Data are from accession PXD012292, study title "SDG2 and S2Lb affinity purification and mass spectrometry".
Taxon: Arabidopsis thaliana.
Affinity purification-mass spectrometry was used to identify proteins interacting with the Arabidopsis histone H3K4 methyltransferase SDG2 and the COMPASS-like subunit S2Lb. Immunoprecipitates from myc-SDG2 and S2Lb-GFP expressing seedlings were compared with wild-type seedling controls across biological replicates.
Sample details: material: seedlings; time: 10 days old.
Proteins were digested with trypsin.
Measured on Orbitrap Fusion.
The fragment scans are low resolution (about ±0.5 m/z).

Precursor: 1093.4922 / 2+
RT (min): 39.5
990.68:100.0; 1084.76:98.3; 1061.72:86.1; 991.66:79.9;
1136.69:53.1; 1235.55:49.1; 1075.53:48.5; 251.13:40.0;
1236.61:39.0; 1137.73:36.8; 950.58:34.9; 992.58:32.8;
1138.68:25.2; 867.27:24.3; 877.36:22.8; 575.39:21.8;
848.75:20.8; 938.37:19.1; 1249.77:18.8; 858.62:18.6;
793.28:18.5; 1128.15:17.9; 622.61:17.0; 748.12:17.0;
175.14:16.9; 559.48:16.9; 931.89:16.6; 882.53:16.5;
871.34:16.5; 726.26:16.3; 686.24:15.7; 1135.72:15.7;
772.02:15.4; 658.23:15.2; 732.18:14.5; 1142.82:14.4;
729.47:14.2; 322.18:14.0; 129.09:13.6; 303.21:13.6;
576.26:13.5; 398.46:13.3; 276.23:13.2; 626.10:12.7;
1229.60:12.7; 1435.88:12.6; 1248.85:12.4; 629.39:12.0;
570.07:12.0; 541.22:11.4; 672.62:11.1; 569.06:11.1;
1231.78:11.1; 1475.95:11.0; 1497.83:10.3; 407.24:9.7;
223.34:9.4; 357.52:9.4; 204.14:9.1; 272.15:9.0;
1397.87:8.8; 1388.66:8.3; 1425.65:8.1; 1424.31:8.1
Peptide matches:
* HLANGEESDNEIDC[+57.0215]VSIAGR (prob. 0.99)
Modifications: carbamidomethylation on C14; Elemental formula: C87H140N28O36S; Calculated monoisotopic mass: 2184.9706 Da; Measured neutral mass: 2184.970 Da; Order not fixed by the main ion series: H1-L2, N4-E7, S8-E11, D13-I17, A18-G19
Labelled peaks:
y1 175.14
y3 303.21
y8 877.36
y9 990.68
y13 1435.88
b2 251.13
b3 322.18
a2 223.34
prec-H2O++ 1084.76
y9 iso1 991.66